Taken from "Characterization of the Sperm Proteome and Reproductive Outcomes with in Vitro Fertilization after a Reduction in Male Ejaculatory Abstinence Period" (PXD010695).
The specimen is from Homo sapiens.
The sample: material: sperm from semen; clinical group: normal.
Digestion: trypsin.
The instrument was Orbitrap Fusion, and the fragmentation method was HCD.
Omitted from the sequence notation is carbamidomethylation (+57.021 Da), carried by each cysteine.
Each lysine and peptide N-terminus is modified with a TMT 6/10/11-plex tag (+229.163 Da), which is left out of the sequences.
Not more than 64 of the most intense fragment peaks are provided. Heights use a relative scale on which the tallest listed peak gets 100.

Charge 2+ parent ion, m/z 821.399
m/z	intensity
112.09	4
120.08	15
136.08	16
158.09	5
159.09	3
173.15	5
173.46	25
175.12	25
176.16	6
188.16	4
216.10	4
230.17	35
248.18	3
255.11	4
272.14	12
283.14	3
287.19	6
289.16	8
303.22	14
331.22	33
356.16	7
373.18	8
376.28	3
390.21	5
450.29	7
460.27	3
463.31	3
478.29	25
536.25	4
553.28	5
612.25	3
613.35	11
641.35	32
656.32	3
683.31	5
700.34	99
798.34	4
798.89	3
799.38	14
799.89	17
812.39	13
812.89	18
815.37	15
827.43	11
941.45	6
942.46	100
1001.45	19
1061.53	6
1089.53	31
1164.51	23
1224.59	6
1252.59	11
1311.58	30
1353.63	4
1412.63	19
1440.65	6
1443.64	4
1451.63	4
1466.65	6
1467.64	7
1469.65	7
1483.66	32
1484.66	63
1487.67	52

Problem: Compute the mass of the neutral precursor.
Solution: 1640.783 Da, calculated as (m/z − 1.00728) × 2.

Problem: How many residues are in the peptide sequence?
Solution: Number of residues: 10.

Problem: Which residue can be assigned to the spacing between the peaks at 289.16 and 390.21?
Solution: With a residue mass of 101.05, threonine (T) matches the gap of 101.05.

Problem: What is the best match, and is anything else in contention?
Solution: TFYWDFYTNR
Probability correct: 0.99

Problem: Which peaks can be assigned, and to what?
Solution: 112.09 = R-NH3 immonium; 120.08 = F immonium; 136.08 = Y immonium; 158.09 = y1-NH3; 159.09 = W immonium; 175.12 = y1; 216.10 = int TN; 230.17 = whole tag; 272.14 = y2-NH3; 289.16 = y2; 303.22 = a1; 331.22 = b1; 373.18 = y3-NH3; 390.21 = y3; 450.29 = a2; 460.27 = b2-H2O; 478.29 = b2; 536.25 = y4-NH3; 553.28 = y4; 612.25 = int FYWD; 613.35 = a3; 641.35 = b3; 683.31 = y5-NH3; 700.34 = y5; 798.34 = y6-NH3; 812.39 = prec-H2O++; 812.89 = prec-NH3++; 815.37 = y6; 827.43 = b4; 942.46 = b5; 1001.45 = y7; 1061.53 = a6; 1089.53 = b6; 1164.51 = y8; 1224.59 = a7; 1252.59 = b7; 1311.58 = y9; 1353.63 = b8